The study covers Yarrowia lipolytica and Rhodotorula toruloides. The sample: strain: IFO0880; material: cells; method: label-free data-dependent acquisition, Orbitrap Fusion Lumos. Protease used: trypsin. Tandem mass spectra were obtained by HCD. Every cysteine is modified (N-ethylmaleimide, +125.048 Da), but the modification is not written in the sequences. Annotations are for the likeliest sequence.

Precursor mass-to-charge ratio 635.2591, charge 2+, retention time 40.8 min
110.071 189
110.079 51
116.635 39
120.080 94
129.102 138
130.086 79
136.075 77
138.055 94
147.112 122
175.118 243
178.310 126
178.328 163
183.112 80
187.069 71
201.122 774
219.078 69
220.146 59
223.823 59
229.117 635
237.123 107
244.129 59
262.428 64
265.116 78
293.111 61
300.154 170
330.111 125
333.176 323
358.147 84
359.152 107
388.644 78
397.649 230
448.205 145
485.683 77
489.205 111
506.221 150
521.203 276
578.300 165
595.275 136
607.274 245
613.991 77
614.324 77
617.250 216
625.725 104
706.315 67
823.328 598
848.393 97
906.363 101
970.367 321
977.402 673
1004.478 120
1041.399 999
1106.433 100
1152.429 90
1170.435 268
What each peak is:
* 147.112 = y1 +K
* 333.176 = y3 +GE
* 448.205 = y4 +D
* 595.275 = y5 +F
* 823.328 = y6 +C
* 970.367 = y7 +M(+15.99)
* 485.683 = y7^2
* 1041.399 = y8 +A
* 521.203 = y8^2
* 1170.435 = y9 +E
* 229.117 = b2 +VE
* 300.154 = b3 +A
* 129.102 = y1-H2O
* 130.086 = y1-NH3
* 906.363 = y7-CH4SO
* 977.402 = y8-CH4SO
* 489.205 = y8-CH4SO^2
* 1152.429 = y9-H2O
* 201.122 = a2
* 187.069 = int GE
* 219.078 = int AM(+15.99)
* 120.080 = imm. F
Possible sequences:
#1 VEAM(+15.99)CFDGEK: 99%
PTMs: oxidation on M4
Formula: C53H80N12O20S2
Calculated mass: 1268.5053 Da
Matched intensity: 64%
Cleavages seen: 8 of 9